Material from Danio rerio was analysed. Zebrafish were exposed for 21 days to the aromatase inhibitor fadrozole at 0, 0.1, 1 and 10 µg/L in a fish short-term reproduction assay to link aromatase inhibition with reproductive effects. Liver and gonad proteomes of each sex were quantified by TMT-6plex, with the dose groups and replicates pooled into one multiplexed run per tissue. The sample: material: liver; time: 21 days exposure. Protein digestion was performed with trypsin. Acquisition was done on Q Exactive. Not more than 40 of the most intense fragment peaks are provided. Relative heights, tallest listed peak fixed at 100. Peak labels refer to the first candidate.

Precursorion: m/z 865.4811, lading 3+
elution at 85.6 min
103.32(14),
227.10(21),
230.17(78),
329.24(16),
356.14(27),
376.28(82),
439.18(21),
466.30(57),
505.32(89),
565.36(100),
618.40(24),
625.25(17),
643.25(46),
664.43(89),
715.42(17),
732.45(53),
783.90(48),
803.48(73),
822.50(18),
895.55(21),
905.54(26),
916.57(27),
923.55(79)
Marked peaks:
y1 376.28
y2 505.32
y3 618.40
y4 732.45
y5 803.48
y6 916.57
b1 329.24
b2 466.30
b3 565.36
b4 664.43
b6 822.50
b7 923.55
y4-NH3 715.42
b7-H2O 905.54
a7 895.55
internal-PE 227.10
internal-PEE 356.14
internal-PEETAD 643.25
tag ion 230.17
Shortlist: {"(tmt)-VHVVTGTPEETADLLANLEK(tmt)": "99%"}
Mods: a TMT 6/10/11-plex tag on the N-terminus and a TMT 6/10/11-plex tag on K20 | Chemical formula: C109[13C]8H194N26[15N]2O37 | Theoretical neutral mass: 2593.4369 Da | Precursor mass error: -5.9 ppm | Explained intensity: 90% | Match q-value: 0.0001 | Protein match: phosphoenolpyruvate carboxykinase (GTP) (pck2, Q6P3H6) | Residues: 51-70 | Residues whose order the peaks leave open: T5-G6, P8-L14